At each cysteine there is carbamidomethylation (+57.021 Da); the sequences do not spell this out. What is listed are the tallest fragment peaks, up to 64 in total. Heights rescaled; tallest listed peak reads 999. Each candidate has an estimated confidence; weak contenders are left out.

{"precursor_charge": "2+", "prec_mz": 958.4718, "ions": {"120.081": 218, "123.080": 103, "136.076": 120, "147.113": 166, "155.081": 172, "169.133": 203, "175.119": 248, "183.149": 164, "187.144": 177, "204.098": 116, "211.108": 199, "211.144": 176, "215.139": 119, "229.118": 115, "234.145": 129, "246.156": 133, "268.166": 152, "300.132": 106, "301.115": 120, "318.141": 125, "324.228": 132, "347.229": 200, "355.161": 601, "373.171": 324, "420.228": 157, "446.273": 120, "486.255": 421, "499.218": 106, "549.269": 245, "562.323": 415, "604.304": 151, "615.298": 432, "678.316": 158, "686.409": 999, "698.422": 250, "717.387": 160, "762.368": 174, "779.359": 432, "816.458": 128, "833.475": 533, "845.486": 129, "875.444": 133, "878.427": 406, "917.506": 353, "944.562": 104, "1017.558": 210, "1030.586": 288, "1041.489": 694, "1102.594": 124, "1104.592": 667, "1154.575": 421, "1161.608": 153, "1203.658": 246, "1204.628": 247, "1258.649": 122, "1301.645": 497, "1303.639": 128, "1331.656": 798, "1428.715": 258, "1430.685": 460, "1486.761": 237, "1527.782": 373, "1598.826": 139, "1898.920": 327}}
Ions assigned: F immonium at 120.08, Y immonium at 136.08, y1 at 147.11, b2-H2O at 211.11, b2 at 229.12, b4-H2O at 355.16, b4 at 373.17, y3 at 420.23, b5 at 486.26, y4 at 549.27, b6 at 615.30, y5 at 678.32, b7 at 762.37, y6 at 779.36, b8 at 875.44, y7 at 878.43, y8 at 1041.49, y9 at 1154.58, y10 at 1301.65, y11 at 1430.69
Proposed sequence: [Acetyl]-SVSGLEFLYVTEECIK
Probability correct: 0.99
Alternative assignments: none
Modifications: acetylation on the N-terminus
Formula: C86H134N18O29S
Theoretical neutral mass: 1914.9285 Da
Mass error: +0.3 ppm
Share of listed intensity explained: 38%
Cleavages seen: 12 of 15
Measured neutral mass: 1914.929 Da
Residues whose order the peaks leave open: S1-V2, S3-G4, C14-I15

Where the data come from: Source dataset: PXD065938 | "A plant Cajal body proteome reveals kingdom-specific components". The origin of the sample is Nicotiana benthamiana. Sample details: material: leaf nuclear fractions and isolated Cajal bodies; extract: fluorescence-activated sorted nuclei and particles, crosslink reversed; method: label-free, Orbitrap Exploris 480, top20 HCD; pooled peak list. The protein sample was treated with trypsin for digestion. Note that fragments of known charge are reported as if singly charged.